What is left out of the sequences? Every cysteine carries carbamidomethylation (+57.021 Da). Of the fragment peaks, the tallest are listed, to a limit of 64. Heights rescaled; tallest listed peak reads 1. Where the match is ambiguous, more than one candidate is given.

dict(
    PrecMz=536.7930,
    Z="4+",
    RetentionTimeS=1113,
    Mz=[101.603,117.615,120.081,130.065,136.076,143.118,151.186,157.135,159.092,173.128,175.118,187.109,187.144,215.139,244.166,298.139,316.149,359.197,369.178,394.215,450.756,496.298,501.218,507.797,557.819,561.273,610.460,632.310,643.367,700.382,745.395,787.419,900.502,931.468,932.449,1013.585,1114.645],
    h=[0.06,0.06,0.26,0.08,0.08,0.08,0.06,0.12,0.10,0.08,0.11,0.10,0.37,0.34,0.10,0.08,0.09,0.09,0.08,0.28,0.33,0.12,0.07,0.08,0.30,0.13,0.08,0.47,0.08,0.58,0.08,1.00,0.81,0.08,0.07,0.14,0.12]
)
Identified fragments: 175.118 [y(1) +R], 496.298 [y(4) +HAL], 643.367 [y(5) +F], 700.382 [y(6) +G], 787.419 [y(7) +S], 394.215 [y(7)++], 900.502 [y(8) +L], 450.756 [y(8)++], 1013.585 [y(9) +L], 1114.645 [y(10) +T], 557.819 [y(10)++], 561.273 [b(6)], 632.310 [b(7) +A], 745.395 [b(8) +I], 931.468 [b(10) +AD], 187.144 [internal TL-CO], 215.139 [internal TL], 298.139 [internal DVT-H2O], 316.149 [internal DVT], 120.081 [immonium F]
Likeliest peptide: VGLSGM(+15.99)AIADVTLLSGFHALR, 0.99
Calculated monoisotopic mass: 2143.1460 Da
Matched intensity: 81%
Cleavages seen: 12 of 20
Observed mass: 2143.143 Da

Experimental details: This sample is of Homo sapiens origin. The protease here was trypsin. Fragmentation technique: HCD.